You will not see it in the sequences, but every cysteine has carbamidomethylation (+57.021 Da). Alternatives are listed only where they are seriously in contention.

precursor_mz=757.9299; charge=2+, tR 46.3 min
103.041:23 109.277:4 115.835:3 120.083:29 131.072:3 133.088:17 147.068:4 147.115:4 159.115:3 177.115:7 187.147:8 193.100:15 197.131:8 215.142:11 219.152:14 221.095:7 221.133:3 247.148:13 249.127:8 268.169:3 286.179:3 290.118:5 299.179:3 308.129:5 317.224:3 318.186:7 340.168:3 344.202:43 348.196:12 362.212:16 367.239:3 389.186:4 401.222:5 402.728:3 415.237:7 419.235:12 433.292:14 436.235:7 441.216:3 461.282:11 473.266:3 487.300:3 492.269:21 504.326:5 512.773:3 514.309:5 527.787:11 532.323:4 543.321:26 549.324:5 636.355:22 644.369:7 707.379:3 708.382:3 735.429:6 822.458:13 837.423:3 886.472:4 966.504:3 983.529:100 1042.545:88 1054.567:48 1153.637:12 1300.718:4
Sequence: LTFVAPNQTPEGIK
Reliability: 0.90
Also possible: none
PTMs: none
Precursor error: +20.6 ppm
Bonds covered: 9 of 13
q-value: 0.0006
From protein: Cd(2+)-exporting ATPase (cadA, A0A7Z8CZW0)
Location: 386-399
Protein's organism: Carnobacterium divergens
Peak labels:
147.115: y1
317.224: y3
543.321: y5
644.369: y6
886.472: y8
983.529: y9
492.269: y9++
1054.567: y10
527.787: y10++
1153.637: y11
1300.718: y12
215.142: b2
362.212: b3
461.282: b4
532.323: b5
966.504: y9-NH3
197.131: b2-H2O
344.202: b3-H2O
514.309: b5-H2O
187.147: a2
504.326: a5
219.152: FV-CO internal
221.133: TF-CO internal
247.148: FV internal
249.127: TF internal
268.169: VAP internal
318.186: FVA internal
340.168: PNQ internal
348.196: TFV internal
415.237: FVAP internal
419.235: TFVA internal
441.216: PNQT internal
120.083: F immonium

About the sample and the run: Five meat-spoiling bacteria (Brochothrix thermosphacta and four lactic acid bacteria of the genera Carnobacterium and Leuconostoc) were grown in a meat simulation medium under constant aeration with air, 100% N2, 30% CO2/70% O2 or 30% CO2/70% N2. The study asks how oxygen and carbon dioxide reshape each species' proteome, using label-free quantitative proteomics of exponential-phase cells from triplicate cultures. Sample conditions: material: bacterial cells; medium: meat simulation medium; time: exponential growth phase. Digestion was done with trypsin. Acquired on Q Exactive HF-X with HCD.